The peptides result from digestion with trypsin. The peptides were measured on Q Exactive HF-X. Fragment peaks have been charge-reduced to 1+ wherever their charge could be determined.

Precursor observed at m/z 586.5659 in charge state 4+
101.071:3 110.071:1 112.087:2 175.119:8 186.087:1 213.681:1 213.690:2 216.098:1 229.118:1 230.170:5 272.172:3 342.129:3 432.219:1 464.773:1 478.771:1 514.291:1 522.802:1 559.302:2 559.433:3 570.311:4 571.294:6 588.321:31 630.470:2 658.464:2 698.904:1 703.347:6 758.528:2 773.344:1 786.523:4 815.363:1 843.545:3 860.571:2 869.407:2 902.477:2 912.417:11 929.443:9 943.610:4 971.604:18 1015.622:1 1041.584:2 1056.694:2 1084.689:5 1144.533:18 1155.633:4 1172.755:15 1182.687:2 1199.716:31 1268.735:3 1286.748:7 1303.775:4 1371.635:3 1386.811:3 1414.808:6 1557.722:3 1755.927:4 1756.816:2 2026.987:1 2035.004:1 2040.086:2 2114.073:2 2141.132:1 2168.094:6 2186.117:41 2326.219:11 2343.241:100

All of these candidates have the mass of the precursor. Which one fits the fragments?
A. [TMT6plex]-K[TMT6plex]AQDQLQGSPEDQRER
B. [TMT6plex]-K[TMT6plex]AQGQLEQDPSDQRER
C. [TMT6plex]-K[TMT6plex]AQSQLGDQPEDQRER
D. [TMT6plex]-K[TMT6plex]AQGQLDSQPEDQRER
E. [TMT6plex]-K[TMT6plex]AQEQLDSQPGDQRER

Result: D, [TMT6plex]-K[TMT6plex]AQGQLDSQPEDQRER. Match counts for b and y ions: 11 for A, 12 for B, 12 for C, 17 for D and 9 for E.

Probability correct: 99%
Marked peaks: 175.119: y1; 588.321: y4; 703.347: y5; 929.443: y7; 1144.533: y9; 1557.722: y13; 1756.816: y15; 658.464: b2; 786.523: b3; 843.545: b4; 971.604: b5; 1084.689: b6; 1199.716: b7; 1286.748: b8; 1414.808: b9; 1755.927: b12; 2040.086: b14; 570.311: y4-H2O; 571.294: y4-NH3; 815.363: y6-NH3; 912.417: y7-NH3; 1182.687: b7-NH3; 1268.735: b8-H2O; 698.904: b9-H2O 2+; 559.433: a1; 630.470: a2; 758.528: a3; 943.610: a5; 1056.694: a6; 1386.811: a9; 2343.241: parent; 186.087: int. QG; 216.098: int. SQ; 229.118: int. LD; 342.129: int. PED; 101.071: immonium Q; 112.087: immonium R-NH3; 230.170: whole tag